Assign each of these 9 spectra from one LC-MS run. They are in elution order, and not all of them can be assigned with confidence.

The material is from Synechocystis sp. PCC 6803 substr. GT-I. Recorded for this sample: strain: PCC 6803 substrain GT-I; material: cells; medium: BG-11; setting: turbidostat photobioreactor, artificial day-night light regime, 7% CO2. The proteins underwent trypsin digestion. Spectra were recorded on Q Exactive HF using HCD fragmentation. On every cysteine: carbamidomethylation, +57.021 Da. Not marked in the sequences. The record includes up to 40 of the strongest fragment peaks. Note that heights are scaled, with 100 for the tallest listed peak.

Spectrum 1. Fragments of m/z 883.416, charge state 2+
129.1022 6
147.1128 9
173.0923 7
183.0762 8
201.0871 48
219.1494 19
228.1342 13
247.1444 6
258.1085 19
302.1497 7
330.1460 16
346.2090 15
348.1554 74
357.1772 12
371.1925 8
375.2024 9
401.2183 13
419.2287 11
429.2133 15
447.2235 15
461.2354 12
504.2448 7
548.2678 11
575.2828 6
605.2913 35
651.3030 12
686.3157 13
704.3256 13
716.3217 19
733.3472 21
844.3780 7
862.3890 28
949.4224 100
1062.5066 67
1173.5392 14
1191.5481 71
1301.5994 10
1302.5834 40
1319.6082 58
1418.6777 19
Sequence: EAFVQELSEQGSDAQK
Probability correct: 0.99
Protein's organism: Synechocystis sp.; Precursor neutral mass: 1764.817 Da
Identified fragments: 147.1128 y1, 346.2090 y3, 461.2354 y4, 548.2678 y5, 605.2913 y6, 733.3472 y7, 862.3890 y8, 949.4224 y9, 1062.5066 y10, 1191.5481 y11, 1319.6082 y12, 1418.6777 y13, 201.0871 b2, 348.1554 b3, 447.2235 b4, 575.2828 b5, 704.3256 b6, 129.1022 y1-H2O, 716.3217 y7-NH3, 844.3780 y8-H2O, 1173.5392 y11-H2O, 1301.5994 y12-H2O, 1302.5834 y12-NH3, 651.3030 y12-H2O++, 183.0762 b2-H2O, 330.1460 b3-H2O, 429.2133 b4-H2O, 686.3157 b6-H2O, 173.0923 a2, 419.2287 a4, 219.1494 int FV-CO, 228.1342 int VQ, 247.1444 int FV, 258.1085 int QE, 357.1772 int VQE, 371.1925 int QEL, 375.2024 int FVQ, 504.2448 int FVQE

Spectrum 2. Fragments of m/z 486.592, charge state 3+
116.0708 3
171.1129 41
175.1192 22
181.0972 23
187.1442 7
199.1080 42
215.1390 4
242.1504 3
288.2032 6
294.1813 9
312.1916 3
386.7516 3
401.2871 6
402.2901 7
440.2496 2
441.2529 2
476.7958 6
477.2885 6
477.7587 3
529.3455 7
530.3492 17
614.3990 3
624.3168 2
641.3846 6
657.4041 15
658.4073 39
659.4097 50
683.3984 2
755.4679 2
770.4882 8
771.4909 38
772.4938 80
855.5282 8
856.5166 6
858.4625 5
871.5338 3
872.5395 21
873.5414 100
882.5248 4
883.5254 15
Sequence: LPTLGHVDYDSLK
Probability correct: 0.60
Precursor neutral mass: 1456.754 Da
Identified fragments: 624.3168 y11++, 312.1916 b3, 294.1813 b3-H2O

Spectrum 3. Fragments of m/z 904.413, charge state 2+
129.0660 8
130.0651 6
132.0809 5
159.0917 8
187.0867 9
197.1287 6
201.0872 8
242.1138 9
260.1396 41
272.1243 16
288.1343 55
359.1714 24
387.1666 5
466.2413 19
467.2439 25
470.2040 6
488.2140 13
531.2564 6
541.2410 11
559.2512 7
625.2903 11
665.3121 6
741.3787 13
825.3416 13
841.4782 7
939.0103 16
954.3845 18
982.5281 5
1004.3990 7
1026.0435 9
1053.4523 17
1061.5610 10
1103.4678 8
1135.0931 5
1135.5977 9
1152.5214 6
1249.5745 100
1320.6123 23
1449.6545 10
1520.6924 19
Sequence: TWAEAPVVECCQMVK
Probability correct: 0.99
Protein's organism: Synechocystis sp.; Precursor neutral mass: 1806.811 Da
Identified fragments: 665.3121 y5, 825.3416 y6, 954.3845 y7, 1053.4523 y8, 1152.5214 y9, 1249.5745 y10, 625.2903 y10++, 1320.6123 y11, 1449.6545 y12, 1520.6924 y13, 288.1343 b2, 359.1714 b3, 488.2140 b4, 559.2512 b5, 470.2040 b4-H2O, 541.2410 b5-H2O, 260.1396 a2, 531.2564 a5, 197.1287 int PV, 201.0872 int AE, 272.1243 int AEA, 387.1666 int WAE, 159.0917 Imm-W

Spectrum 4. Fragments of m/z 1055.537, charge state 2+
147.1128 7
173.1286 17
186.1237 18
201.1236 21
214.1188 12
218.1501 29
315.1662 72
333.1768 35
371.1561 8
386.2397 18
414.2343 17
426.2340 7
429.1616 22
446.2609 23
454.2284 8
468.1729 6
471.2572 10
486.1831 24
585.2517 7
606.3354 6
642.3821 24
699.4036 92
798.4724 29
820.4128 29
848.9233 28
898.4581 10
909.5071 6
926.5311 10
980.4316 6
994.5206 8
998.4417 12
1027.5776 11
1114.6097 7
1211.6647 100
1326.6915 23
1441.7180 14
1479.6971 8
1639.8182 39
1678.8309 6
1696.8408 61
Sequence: SLNVGPTDDPSTQVGPVIDAK
Probability correct: 0.99
Protein's organism: Synechocystis sp.; Precursor neutral mass: 2109.059 Da
Identified fragments: 147.1128 y1, 218.1501 y2, 333.1768 y3, 446.2609 y4, 642.3821 y6, 699.4036 y7, 798.4724 y8, 926.5311 y9, 1027.5776 y10, 1114.6097 y11, 1211.6647 y12, 606.3354 y12++, 1326.6915 y13, 1441.7180 y14, 1639.8182 y16, 820.4128 y16++, 1696.8408 y17, 848.9233 y17++, 898.4581 y18++, 201.1236 b2, 315.1662 b3, 414.2343 b4, 471.2572 b5, 909.5071 y9-NH3, 1678.8309 y17-H2O, 454.2284 b5-NH3, 173.1286 a2, 386.2397 a4, 186.1237 int NV-CO, 214.1188 int NV, 371.1561 int GPTD, 429.1616 int PTDD

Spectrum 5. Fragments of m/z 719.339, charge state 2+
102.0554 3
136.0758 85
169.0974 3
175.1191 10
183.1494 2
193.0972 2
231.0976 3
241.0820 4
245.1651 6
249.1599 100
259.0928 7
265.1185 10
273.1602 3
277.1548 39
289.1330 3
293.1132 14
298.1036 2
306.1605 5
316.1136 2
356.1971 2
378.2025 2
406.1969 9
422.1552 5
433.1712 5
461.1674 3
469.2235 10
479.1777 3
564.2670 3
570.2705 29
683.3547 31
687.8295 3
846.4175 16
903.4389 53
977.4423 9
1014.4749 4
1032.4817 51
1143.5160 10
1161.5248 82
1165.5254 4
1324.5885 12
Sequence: LYEEGYITYMR
Probability correct: 0.99
Protein's organism: Synechocystis sp.; Precursor neutral mass: 1436.663 Da
Identified fragments: 175.1191 y1, 306.1605 y2, 469.2235 y3, 570.2705 y4, 683.3547 y5, 846.4175 y6, 903.4389 y7, 1032.4817 y8, 1161.5248 y9, 1324.5885 y10, 277.1548 b2, 406.1969 b3, 289.1330 y2-NH3, 1014.4749 y8-H2O, 1143.5160 y9-H2O, 249.1599 a2, 378.2025 a3, 231.0976 int EE-CO, 241.0820 int EE-H2O, 259.0928 int EE, 265.1185 int TY, 293.1132 int YE, 298.1036 int EEG-H2O, 316.1136 int EEG, 422.1552 int YEE, 479.1777 int YEEG, 102.0554 Imm-E, 136.0758 Imm-Y

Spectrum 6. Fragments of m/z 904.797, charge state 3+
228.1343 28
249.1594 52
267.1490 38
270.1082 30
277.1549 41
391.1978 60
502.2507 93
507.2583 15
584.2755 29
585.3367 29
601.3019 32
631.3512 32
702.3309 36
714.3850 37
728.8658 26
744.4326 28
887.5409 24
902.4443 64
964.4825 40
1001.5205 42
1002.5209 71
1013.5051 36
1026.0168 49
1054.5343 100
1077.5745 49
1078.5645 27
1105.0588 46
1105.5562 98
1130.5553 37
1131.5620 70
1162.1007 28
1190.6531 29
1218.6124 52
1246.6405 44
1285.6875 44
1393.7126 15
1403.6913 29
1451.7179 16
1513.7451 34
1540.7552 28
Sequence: IYNLTGPQALTHAEMAEQLSAALNR
Probability correct: 0.90
Protein's organism: Synechocystis sp.; Precursor neutral mass: 2711.369 Da
Identified fragments: 631.3512 y6, 744.4326 y7, 1001.5205 y9, 1403.6913 y13, 1540.7552 y14, 1026.0168 y19++, 1054.5343 y20++, 1105.0588 y21++, 1218.6124 y23++, 277.1549 b2, 391.1978 b3, 249.1594 a2
Likely interfering peptide: FFGPDLEVTVAEPEEK, 2+, precursor 903.94. Ions: 502.2507 y4, 702.3309 y6, 902.4443 y8, 1105.5562 b10, 1130.5553 y10

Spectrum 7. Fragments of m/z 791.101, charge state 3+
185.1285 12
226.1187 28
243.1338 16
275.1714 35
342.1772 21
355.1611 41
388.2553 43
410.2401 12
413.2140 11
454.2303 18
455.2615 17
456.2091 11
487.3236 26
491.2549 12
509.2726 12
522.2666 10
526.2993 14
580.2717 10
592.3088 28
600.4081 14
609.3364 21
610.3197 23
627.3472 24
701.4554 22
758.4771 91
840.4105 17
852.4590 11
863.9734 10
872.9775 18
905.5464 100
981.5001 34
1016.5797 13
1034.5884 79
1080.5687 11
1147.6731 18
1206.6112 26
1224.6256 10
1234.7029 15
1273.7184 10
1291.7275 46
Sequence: IAGNVATPQEVGSLEFGTLVLGAK
Probability correct: 0.99
Protein's organism: Synechocystis sp.; Precursor neutral mass: 2370.281 Da
Identified fragments: 275.1714 y3, 388.2553 y4, 487.3236 y5, 600.4081 y6, 701.4554 y7, 758.4771 y8, 905.5464 y9, 1034.5884 y10, 1147.6731 y11, 1234.7029 y12, 1291.7275 y13, 872.9775 y17++, 185.1285 b2, 455.2615 b5, 526.2993 b6, 627.3472 b7, 852.4590 b9, 981.5001 b10, 1080.5687 b11, 1224.6256 b13, 1016.5797 y10-H2O, 1273.7184 y13-H2O, 863.9734 y17-H2O++, 509.2726 b6-NH3, 609.3364 b7-H2O, 610.3197 b7-NH3, 1206.6112 b13-H2O, 226.1187 int PQ, 243.1338 int LE, 342.1772 int AGNV, 355.1611 int PQE, 454.2303 int PQEV, 456.2091 int TPQE

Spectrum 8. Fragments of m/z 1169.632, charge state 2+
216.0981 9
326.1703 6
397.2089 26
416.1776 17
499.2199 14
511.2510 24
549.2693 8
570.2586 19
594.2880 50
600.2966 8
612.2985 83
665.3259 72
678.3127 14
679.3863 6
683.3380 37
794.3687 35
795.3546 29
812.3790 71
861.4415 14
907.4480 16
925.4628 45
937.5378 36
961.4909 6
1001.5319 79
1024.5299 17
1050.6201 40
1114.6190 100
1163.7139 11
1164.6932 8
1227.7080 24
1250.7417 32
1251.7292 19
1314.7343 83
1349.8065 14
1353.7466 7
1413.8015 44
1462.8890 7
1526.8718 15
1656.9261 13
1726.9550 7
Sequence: [Gln->pyro-Glu]-QTLANTAELVSILPLIEASM[Oxidation]PK
Probability correct: 0.99
Protein's organism: Synechocystis sp.; Precursor neutral mass: 2337.249 Da
Identified fragments: 549.2693 y5, 678.3127 y6, 1001.5319 y9, 1114.6190 y10, 1227.7080 y11, 1314.7343 y12, 1413.8015 y13, 1726.9550 y16, 326.1703 b3, 397.2089 b4, 511.2510 b5, 612.2985 b6, 683.3380 b7, 812.3790 b8, 925.4628 b9, 1024.5299 b10, 937.5378 y9-CH4SO, 1050.6201 y10-CH4SO, 1250.7417 y12-CH4SO, 1349.8065 y13-CH4SO, 1462.8890 y14-CH4SO, 594.2880 b6-H2O, 665.3259 b7-H2O, 794.3687 b8-H2O, 795.3546 b8-NH3, 907.4480 b9-H2O, 216.0981 int NT, 416.1776 int NTAE

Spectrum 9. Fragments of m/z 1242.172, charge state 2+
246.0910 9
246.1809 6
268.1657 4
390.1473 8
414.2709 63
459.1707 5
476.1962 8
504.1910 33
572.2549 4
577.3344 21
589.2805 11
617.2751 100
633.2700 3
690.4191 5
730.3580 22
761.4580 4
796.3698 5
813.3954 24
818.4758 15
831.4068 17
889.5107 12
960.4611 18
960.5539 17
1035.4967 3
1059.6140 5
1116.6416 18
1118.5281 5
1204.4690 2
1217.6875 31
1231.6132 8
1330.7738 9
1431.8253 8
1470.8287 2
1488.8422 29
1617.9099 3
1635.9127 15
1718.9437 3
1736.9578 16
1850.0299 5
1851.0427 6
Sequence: QFMNLLTFGTITGVAAGALYPAVK
Probability correct: 0.99
Protein's organism: Synechocystis sp.; Precursor neutral mass: 2482.329 Da
Identified fragments: 246.1809 y2, 414.2709 y4, 577.3344 y5, 690.4191 y6, 761.4580 y7, 818.4758 y8, 889.5107 y9, 960.5539 y10, 1059.6140 y11, 1116.6416 y12, 1217.6875 y13, 1330.7738 y14, 1431.8253 y15, 1488.8422 y16, 1635.9127 y17, 1736.9578 y18, 1850.0299 y19, 1470.8287 y16-H2O, 1617.9099 y17-H2O, 1718.9437 y18-H2O, 390.1473 b3-NH3, 504.1910 b4-NH3, 617.2751 b5-NH3, 730.3580 b6-NH3, 831.4068 b7-NH3, 1035.4967 b9-NH3, 246.0910 int MN, 268.1657 int PAV, 1851.0427 y19 M+1